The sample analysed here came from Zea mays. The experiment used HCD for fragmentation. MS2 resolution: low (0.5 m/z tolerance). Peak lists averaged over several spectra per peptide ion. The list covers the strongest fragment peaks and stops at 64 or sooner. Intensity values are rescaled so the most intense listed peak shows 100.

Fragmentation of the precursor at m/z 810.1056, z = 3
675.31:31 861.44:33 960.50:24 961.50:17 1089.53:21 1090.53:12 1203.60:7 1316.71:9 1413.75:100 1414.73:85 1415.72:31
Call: QYTADIPLIPNLEVWFQRPK (confidence 0.90)
Theoretical neutral mass: 2427.2951 Da
Share of listed intensity explained: 90%
Stretches of unproven order: Q1-I9, N11-L12, F16-K20
Ions assigned: 675.31 y5; 861.44 y6; 960.50 y7; 1089.53 y8; 1316.71 y10; 1413.75 y11; 961.50 y7 isotope; 1090.53 y8 isotope; 1414.73 y11 isotope